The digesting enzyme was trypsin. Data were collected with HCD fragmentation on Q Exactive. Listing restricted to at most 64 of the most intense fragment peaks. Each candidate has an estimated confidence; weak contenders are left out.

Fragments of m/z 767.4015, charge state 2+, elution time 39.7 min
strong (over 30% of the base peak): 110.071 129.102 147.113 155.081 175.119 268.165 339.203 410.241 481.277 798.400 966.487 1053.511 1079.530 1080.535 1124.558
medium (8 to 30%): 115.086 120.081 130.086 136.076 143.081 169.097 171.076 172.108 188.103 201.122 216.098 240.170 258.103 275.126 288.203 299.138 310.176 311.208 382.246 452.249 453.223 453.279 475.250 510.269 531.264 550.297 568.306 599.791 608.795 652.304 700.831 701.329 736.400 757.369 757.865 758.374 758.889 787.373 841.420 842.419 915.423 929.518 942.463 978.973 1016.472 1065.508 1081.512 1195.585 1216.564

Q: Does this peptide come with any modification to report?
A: The answer is no.

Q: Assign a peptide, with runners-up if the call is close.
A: PGLAAASPAPPEAQEK
Est. probability: 99%

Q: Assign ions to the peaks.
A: 798.400: y7, 966.487: y9, 129.102: y1-18, 268.165: b3, 339.203: b4, 1053.511: y10, 155.081: b2, 147.113: y1, 481.277: b6, 410.241: b5, 1124.558: y11, 311.208: a4, 568.306: b7, 1195.585: y12, 382.246: a5, 550.297: b7-18, 758.889: prec-17^2, 130.086: y1-17, 169.097: int. PA, 453.279: a6, 736.400: b9, 475.250: y4, 240.170: a3, 143.081: int. AA, 115.086: int. AA-28

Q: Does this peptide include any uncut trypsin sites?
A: The peptide contains none.

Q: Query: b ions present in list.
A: b2, b3, b4, b5, b6, b7 and b9.